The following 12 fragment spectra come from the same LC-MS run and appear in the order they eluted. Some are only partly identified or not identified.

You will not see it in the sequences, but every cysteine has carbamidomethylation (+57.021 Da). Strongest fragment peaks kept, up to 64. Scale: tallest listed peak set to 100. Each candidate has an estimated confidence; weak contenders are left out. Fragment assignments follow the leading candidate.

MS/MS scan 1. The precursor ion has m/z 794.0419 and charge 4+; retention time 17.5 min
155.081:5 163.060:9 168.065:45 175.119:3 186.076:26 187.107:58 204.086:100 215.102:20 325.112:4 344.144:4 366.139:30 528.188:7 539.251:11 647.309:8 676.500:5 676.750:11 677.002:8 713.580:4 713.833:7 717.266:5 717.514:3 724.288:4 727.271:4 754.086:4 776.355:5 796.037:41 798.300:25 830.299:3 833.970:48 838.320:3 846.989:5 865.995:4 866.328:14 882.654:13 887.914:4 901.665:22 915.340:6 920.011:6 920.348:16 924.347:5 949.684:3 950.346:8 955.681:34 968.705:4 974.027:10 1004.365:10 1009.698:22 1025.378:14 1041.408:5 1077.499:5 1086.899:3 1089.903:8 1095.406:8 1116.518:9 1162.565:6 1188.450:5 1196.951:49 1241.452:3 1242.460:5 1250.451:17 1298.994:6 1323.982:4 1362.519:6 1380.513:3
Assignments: 175.119 = y1 +R; 724.288 = y5; 838.320 = y6 +N; 1250.451 = y9 +CHD; 215.102 = b2 +DV; 344.144 = b3 +E; 187.107 = a2; 168.065 = HexNAc-2H2O oxonium; 186.076 = HexNAc-H2O oxonium; 204.086 = HexNAc oxonium; 366.139 = HexHexNAc oxonium; 528.188 = Hex2HexNAc oxonium; 950.346 = Y3^3+; 1004.365 = Y4^3+; 1242.460 = Y1^2+
Peptide: DVECGEGHFCHDN(HexNAc2Hex3)QTCCR
Probability correct: 90%
Next best: n/a
PTMs: an N-glycan of composition HexNAc2Hex3 on N13
Mass error: +0.4 ppm
Matched intensity: 40%
Measured neutral mass: 3172.138 Da
Order not fixed by the main ion series: D1-V2, C4-F9, C10-D12, Q14-C17

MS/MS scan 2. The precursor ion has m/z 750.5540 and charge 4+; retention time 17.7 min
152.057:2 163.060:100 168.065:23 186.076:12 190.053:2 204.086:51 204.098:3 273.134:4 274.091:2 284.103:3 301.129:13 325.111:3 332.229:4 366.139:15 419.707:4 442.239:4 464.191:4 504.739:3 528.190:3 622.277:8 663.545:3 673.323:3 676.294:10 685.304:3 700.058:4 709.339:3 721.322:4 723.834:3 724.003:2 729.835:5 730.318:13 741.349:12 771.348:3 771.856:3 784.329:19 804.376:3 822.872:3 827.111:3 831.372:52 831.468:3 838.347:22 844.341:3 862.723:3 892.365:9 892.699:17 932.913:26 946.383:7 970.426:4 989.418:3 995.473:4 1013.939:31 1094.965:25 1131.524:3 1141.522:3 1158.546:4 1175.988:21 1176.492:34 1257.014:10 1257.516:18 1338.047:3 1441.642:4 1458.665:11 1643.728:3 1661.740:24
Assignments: 332.229 = y3 +GKK; 995.473 = y9; 1158.546 = y10 +Y; 301.129 = b2 +YH; 464.191 = b3 +Y; 1141.522 = y10-NH3; 273.134 = a2; 168.065 = HexNAc-2H2O oxonium; 186.076 = HexNAc-H2O oxonium; 204.086 = HexNAc oxonium; 366.139 = HexHexNAc oxonium; 528.190 = Hex2HexNAc oxonium; 622.277 = Y2^3+; 676.294 = Y3^3+; 729.835 = Y0^2+; 730.318 = Y4^3+; 784.329 = Y5^3+; 831.372 = Y1^2+; 932.913 = Y2^2+; 1013.939 = Y3^2+; 1094.965 = Y4^2+; 1175.988 = Y5^2+; 1458.665 = Y0; 1661.740 = Y1; 1176.492 = Y5^2+ M+1
Peptide: YHYN(HexNAc2Hex7)GTFEDGKK
Probability correct: 90%
Next best: n/a
PTMs: an N-glycan of composition HexNAc2Hex7 on N4
Mass error: +0.3 ppm
Matched intensity: 59%
Measured neutral mass: 2998.187 Da
Order not fixed by the main ion series: Y1-H2, N4-D9, G10-K12

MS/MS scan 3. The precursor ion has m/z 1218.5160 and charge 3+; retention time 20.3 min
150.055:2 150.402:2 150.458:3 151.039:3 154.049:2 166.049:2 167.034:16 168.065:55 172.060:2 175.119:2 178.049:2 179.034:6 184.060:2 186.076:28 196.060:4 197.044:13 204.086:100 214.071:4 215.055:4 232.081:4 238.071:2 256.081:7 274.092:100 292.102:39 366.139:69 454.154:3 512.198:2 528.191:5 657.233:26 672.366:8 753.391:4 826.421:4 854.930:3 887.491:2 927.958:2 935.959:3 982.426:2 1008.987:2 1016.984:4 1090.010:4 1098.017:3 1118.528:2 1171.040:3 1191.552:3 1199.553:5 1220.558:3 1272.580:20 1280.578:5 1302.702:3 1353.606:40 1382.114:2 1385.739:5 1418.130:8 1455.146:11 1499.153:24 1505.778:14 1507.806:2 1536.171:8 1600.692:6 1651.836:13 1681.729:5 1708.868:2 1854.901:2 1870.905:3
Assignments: 175.119 = y1 +R; 672.366 = y6; 887.491 = y8 +SK; 168.065 = HexNAc-2H2O oxonium; 186.076 = HexNAc-H2O oxonium; 204.086 = HexNAc oxonium; 274.092 = NeuAc-H2O oxonium; 292.102 = NeuAc oxonium; 366.139 = HexHexNAc oxonium; 512.198 = HexHexNAcFuc oxonium; 528.191 = Hex2HexNAc oxonium; 657.233 = HexHexNAcNeuAc oxonium; 753.391 = Y1^2+; 826.421 = Y1+Fuc^2+; 854.930 = Y2^2+; 927.958 = Y2+Fuc^2+; 935.959 = Y3^2+; 1016.984 = Y4^2+; 1098.017 = Y5^2+; 1302.702 = Y0; 1505.778 = Y1; 1651.836 = Y1+Fuc; 1708.868 = Y2; 1854.901 = Y2+Fuc; 1870.905 = Y3
Peptide: TSN(HexNAc4Hex5Fuc1NeuAc2)ISKPGTLER
Probability correct: 90%
Next best: n/a
PTMs: an N-glycan of composition HexNAc4Hex5Fuc1NeuAc2 on N3
Mass error: +0.5 ppm
Matched intensity: 67%
Measured neutral mass: 3652.526 Da
Order not fixed by the main ion series: T1-I4, S5-K6, P7-E11

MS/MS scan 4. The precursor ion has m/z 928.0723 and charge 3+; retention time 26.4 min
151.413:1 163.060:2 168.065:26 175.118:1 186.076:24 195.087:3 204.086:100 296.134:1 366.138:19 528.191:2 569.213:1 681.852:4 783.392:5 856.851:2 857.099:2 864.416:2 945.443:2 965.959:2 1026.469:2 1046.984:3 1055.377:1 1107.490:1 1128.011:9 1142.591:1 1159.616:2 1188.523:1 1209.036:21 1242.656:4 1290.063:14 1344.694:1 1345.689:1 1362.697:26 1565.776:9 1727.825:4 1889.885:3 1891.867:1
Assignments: 175.118 = y1 +R; 195.087 = b2 +GH; 296.134 = b3 +T; 168.065 = HexNAc-2H2O oxonium; 186.076 = HexNAc-H2O oxonium; 204.086 = HexNAc oxonium; 366.138 = HexHexNAc oxonium; 528.191 = Hex2HexNAc oxonium; 681.852 = Y1^2+; 783.392 = Y2^2+; 864.416 = Y3^2+; 945.443 = Y4^2+; 1026.469 = Y5^2+; 1159.616 = Y0; 1362.697 = Y1; 1565.776 = Y2; 1727.825 = Y3; 1889.885 = Y4
Peptide: GHTLTLN(HexNAc4Hex5)FTR
Probability correct: 90%
Next best: n/a
PTMs: an N-glycan of composition HexNAc4Hex5 on N7
Mass error: -0.4 ppm
Matched intensity: 77%
Measured neutral mass: 2781.195 Da
Order not fixed by the main ion series: G1-H2, L4-T9

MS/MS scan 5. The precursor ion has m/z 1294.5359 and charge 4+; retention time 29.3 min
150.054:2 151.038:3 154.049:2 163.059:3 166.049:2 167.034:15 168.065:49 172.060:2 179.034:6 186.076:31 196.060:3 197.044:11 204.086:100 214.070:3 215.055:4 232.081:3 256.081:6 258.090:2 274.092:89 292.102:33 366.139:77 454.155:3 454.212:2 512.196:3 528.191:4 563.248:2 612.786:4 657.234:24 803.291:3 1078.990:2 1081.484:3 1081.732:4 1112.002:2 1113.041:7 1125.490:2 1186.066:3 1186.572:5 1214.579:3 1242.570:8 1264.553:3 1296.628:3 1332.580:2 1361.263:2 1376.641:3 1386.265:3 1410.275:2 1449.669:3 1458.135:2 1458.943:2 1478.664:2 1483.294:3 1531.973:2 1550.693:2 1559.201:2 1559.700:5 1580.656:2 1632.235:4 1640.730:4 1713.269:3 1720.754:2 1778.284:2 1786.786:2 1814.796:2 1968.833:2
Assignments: -
Peptide: unassigned
Measured neutral mass: 5174.114 Da

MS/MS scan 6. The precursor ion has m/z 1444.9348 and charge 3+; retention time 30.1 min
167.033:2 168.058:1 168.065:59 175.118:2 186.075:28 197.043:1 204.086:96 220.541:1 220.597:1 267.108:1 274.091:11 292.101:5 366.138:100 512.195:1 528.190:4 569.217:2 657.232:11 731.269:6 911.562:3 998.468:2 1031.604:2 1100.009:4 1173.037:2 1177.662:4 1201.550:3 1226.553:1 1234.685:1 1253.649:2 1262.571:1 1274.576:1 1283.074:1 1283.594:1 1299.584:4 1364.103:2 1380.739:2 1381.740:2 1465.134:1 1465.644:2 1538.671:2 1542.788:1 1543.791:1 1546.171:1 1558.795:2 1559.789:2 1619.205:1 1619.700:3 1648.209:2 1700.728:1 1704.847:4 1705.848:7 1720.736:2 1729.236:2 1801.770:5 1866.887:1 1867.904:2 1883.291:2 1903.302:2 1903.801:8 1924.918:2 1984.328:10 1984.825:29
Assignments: -
Peptide: no confident match
Measured neutral mass: 4331.783 Da

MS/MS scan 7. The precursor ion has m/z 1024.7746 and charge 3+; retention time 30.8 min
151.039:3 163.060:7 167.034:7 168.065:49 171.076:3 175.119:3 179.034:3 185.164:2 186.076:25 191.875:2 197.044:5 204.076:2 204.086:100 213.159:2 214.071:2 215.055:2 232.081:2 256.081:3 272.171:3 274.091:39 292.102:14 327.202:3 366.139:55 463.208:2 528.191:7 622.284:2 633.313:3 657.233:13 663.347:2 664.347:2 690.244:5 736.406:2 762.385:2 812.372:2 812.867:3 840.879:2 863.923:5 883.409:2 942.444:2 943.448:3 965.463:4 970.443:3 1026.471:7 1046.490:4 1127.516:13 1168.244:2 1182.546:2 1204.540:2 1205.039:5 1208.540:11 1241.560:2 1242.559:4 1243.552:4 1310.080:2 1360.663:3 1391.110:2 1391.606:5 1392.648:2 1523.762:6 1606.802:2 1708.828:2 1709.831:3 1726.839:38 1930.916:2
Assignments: 175.119 = y1 +R; 463.208 = y4 +CAG; 633.313 = y6 +GL; 883.409 = y8 +SY; 970.443 = y9 +S; 213.159 = b2 +LV; 327.202 = b3 +N; 185.164 = a2; 168.065 = HexNAc-2H2O oxonium; 186.076 = HexNAc-H2O oxonium; 204.086 = HexNAc oxonium; 274.091 = NeuAc-H2O oxonium; 292.102 = NeuAc oxonium; 366.139 = HexHexNAc oxonium; 528.191 = Hex2HexNAc oxonium; 657.233 = HexHexNAcNeuAc oxonium; 762.385 = Y0^2+; 863.923 = Y1^2+; 965.463 = Y2^2+; 1046.490 = Y3^2+; 1127.516 = Y4^2+; 1208.540 = Y5^2+; 1523.762 = Y0; 1726.839 = Y1
Peptide: LVNLN(HexNAc3Hex4NeuAc1)SSYGLCAGR
Probability correct: 90%
Next best: n/a
PTMs: an N-glycan of composition HexNAc3Hex4NeuAc1 on N5
Mass error: +0.3 ppm
Matched intensity: 77%
Measured neutral mass: 3071.302 Da
Order not fixed by the main ion series: L1-V2, L4-N5, S7-Y8, G9-L10, C11-G13

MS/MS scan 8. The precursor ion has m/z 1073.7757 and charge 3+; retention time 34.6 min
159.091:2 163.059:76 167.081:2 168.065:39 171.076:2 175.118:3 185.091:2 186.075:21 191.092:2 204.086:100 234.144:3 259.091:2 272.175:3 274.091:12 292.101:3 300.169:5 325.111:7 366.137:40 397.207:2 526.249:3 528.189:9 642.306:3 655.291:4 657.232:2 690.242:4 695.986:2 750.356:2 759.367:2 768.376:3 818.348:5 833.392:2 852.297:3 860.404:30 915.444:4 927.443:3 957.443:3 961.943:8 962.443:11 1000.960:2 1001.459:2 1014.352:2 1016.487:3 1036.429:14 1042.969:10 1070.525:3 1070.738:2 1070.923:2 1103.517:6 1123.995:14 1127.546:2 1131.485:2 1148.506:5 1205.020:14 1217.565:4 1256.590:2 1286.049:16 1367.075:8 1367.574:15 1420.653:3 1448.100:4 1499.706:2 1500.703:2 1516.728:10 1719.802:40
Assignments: 234.144 = y2 +SK; 397.207 = y3 +Y; 526.249 = y4 +E; 655.291 = y5 +E; 768.376 = y6 +L; 915.444 = y7 +F; 1016.487 = y8 +T; 1103.517 = y9 +S; 1217.565 = y10 +N; 300.169 = b2 +LW; 272.175 = a2; 168.065 = HexNAc-2H2O oxonium; 186.075 = HexNAc-H2O oxonium; 204.086 = HexNAc oxonium; 366.137 = HexHexNAc oxonium; 528.189 = Hex2HexNAc oxonium; 860.404 = Y1^2+; 961.943 = Y2^2+; 1042.969 = Y3^2+; 1123.995 = Y4^2+; 1205.020 = Y5^2+; 1516.728 = Y0; 1719.802 = Y1; 259.091 = int(EE); 159.091 = Imm-W; 962.443 = Y2^2+ M+1
Peptide: LWNSTFLEEYSK with an N-glycan of about 1703 Da, composition not settled
Probability correct: 90%
Next best: n/a
Measured neutral mass: 3218.305 Da

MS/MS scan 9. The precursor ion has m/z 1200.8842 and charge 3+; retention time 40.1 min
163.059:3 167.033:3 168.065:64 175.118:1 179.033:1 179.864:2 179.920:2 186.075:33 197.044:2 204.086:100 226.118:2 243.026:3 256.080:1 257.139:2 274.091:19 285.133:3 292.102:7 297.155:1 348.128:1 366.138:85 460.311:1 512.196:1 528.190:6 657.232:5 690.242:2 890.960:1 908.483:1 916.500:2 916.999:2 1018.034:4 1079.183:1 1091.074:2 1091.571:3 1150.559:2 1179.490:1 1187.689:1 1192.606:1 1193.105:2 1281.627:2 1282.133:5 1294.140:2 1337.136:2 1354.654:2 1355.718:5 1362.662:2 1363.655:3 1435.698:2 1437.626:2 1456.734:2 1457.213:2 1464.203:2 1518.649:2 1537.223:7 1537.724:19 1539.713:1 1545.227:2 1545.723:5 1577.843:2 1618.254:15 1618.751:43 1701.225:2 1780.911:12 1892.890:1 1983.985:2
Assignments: 460.311 = y4; 1187.689 = y11; 285.133 = b2 +HF; 1354.654 = b12-H2O; 1456.734 = b13-NH3; 257.139 = a2; 168.065 = HexNAc-2H2O oxonium; 186.075 = HexNAc-H2O oxonium; 204.086 = HexNAc oxonium; 366.138 = HexHexNAc oxonium; 512.196 = HexHexNAcFuc oxonium; 528.190 = Hex2HexNAc oxonium; 916.500 = Y0^2+; 1018.034 = Y1^2+; 1091.074 = Y1+Fuc^2+; 1192.606 = Y2+Fuc^2+; 1281.627 = Y4^2+; 1362.662 = Y5^2+; 916.999 = Y0^2+ M+1; 1091.571 = Y1+Fuc^2+ M+1; 1193.105 = Y2+Fuc^2+ M+1; 1282.133 = Y4^2+ M+1
Peptide: HFFNVSDELALVTIVK with an N-glycan of about 1769 Da, composition not settled
Probability correct: 90%
Next best: n/a
Measured neutral mass: 3599.631 Da

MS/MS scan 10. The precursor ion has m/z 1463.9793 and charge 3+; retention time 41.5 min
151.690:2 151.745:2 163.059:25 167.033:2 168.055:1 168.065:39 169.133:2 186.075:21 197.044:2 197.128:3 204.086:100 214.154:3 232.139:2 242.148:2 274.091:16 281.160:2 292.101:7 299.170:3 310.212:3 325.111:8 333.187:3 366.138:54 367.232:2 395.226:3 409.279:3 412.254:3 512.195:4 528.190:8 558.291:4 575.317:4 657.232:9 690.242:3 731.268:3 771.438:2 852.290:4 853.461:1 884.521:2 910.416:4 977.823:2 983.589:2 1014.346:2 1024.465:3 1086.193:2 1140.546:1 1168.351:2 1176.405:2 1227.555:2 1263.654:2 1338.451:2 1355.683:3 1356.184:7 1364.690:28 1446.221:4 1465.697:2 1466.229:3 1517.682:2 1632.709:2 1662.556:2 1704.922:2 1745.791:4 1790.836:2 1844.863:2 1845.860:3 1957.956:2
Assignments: 232.139 = y2 +GR; 333.187 = y3 +T; 1140.546 = y10; 242.148 = b2 +QI; 299.170 = b3 +G; 412.254 = b4 +L; 575.317 = b5 +Y; 771.438 = b7 +PV; 884.521 = b8 +L; 983.589 = b9 +V; 1704.922 = b16; 281.160 = b3-H2O; 395.226 = b4-NH3; 558.291 = b5-NH3; 214.154 = a2; 168.065 = HexNAc-2H2O oxonium; 186.075 = HexNAc-H2O oxonium; 204.086 = HexNAc oxonium; 366.138 = HexHexNAc oxonium; 528.190 = Hex2HexNAc oxonium; 977.823 = Y2^3+; 1364.690 = Y1^2+; 1466.229 = Y2^2+; 169.133 = int(PV-CO); 197.128 = int(PV); 310.212 = int(PVL); 409.279 = int(PVLV)
Peptide: QIGLYPVLVIDSSGYVNPNYTGR with an N-glycan of about 1865 Da, composition not settled
Probability correct: 90%
Next best: n/a
Measured neutral mass: 4388.916 Da

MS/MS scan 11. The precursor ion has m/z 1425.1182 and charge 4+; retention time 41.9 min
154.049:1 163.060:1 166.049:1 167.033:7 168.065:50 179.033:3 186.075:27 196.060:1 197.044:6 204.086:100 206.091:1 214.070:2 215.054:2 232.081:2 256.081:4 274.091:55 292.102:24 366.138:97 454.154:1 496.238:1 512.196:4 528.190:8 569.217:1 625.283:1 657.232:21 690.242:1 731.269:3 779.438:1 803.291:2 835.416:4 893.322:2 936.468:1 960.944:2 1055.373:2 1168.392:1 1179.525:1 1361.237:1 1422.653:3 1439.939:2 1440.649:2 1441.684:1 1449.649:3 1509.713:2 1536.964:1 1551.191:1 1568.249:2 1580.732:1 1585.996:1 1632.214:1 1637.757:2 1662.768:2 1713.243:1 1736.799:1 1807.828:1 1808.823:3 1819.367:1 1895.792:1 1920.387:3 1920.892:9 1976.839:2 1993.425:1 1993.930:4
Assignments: 496.238 = y4; 625.283 = y5 +E; 835.416 = y7 +PI; 936.468 = y8 +T; 1422.653 = y12; 1509.713 = y13 +S; 1580.732 = y14 +A; 1637.757 = y15 +G; 1920.892 = y17 +PW; 960.944 = y17^2+; 1441.684 = y26^2+; 1568.249 = y29^2+ +PGV; 168.065 = HexNAc-2H2O oxonium; 186.075 = HexNAc-H2O oxonium; 204.086 = HexNAc oxonium; 274.091 = NeuAc-H2O oxonium; 292.102 = NeuAc oxonium; 366.138 = HexHexNAc oxonium; 512.196 = HexHexNAcFuc oxonium; 528.190 = Hex2HexNAc oxonium; 657.232 = HexHexNAcNeuAc oxonium; 1920.387 = Y1^2+; 1993.425 = Y1+Fuc^2+; 1993.930 = Y1+Fuc^2+ M+1
Peptide: AN(HexNAc4Hex5Fuc1NeuAc1)TSQPGVLQGGAVYLCPWGASPTQCTPIEFDSK at M+1
Probability correct: 90%
Next best: n/a
PTMs: an N-glycan of composition HexNAc4Hex5Fuc1NeuAc1 on N2
Matched intensity: 85%
Measured neutral mass: 5696.444 Da (M+1 peak)
Order not fixed by the main ion series: A1-Q5, P6-V8, L9-C17, P18-W19, P23-C26, P28-I29, F31-K34

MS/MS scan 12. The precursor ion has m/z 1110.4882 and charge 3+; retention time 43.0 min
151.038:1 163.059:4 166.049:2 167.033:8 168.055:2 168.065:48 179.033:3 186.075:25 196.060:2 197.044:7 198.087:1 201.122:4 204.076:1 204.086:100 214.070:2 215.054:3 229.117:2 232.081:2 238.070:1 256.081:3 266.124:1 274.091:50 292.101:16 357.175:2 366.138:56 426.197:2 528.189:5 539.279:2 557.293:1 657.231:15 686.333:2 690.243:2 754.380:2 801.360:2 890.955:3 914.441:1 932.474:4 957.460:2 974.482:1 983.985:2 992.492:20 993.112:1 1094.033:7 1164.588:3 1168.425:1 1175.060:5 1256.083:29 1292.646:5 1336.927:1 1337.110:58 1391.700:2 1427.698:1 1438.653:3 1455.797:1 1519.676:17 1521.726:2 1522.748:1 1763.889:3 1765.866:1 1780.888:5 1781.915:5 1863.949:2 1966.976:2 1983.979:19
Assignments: 754.380 = y6; 229.117 = b2 +DL; 357.175 = b3 +Q; 557.293 = b5 +SL; 686.333 = b6 +E; 801.360 = b7 +D; 914.441 = b8 +I; 1164.588 = b10 +LH; 1292.646 = b11 +Q; 1391.700 = b12 +V; 426.197 = b4-H2O; 539.279 = b5-H2O; 201.122 = a2; 168.065 = HexNAc-2H2O oxonium; 186.075 = HexNAc-H2O oxonium; 204.086 = HexNAc oxonium; 274.091 = NeuAc-H2O oxonium; 292.101 = NeuAc oxonium; 366.138 = HexHexNAc oxonium; 528.189 = Hex2HexNAc oxonium; 657.231 = HexHexNAcNeuAc oxonium; 890.955 = Y0^2+; 992.492 = Y1^2+; 1094.033 = Y2^2+; 1175.060 = Y3^2+; 1256.083 = Y4^2+; 1337.110 = Y5^2+; 1780.888 = Y0; 1983.979 = Y1; 266.124 = int(HQ)
Peptide: DLQSLEDILHQVENK, glycosylated (about 1549 Da of glycan, composition uncertain)
Probability correct: 90%
Next best: n/a
Measured neutral mass: 3328.443 Da

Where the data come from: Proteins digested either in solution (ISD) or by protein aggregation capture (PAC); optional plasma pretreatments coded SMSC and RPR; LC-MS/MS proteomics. Protease: trypsin. Fragmentation mode: HCD.